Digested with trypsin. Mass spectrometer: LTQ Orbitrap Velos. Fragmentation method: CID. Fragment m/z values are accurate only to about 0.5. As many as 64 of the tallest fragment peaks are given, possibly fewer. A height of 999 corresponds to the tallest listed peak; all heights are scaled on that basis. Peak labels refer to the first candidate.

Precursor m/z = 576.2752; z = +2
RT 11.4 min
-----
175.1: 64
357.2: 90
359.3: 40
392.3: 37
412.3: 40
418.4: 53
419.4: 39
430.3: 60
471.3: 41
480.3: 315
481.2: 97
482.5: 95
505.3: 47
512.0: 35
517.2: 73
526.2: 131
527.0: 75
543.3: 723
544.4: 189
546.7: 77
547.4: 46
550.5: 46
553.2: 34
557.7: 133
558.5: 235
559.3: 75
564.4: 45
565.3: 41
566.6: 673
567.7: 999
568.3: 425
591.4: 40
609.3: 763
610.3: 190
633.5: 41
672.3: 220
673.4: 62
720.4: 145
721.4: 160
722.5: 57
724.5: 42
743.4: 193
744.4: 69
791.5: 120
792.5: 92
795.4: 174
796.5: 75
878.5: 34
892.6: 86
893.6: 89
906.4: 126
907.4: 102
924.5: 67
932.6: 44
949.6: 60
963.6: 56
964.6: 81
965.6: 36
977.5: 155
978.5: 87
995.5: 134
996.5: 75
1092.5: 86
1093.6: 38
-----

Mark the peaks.
y1 at 175.1, b3 at 357.2, y3-NH3 at 392.3, y4 at 480.3, y4 iso1 at 481.2, b5 at 543.3, b5 iso1 at 544.4, precursor-H2O++ at 567.7, y5-H2O at 591.4, y5 at 609.3, y5 iso1 at 610.3, b6 at 672.3, b6 iso1 at 673.4, y6 at 724.5, b7 at 743.4, b7 iso1 at 744.4, y7 at 795.4, y7 iso1 at 796.5, a8 at 878.5, b8 at 906.4, y8 at 924.5, a9 at 949.6, b9 at 977.5, y9 at 995.5, y9 iso1 at 996.5

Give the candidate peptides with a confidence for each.
RAEADEAYAR (almost certain)

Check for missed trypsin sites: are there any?
1 missed: after R1.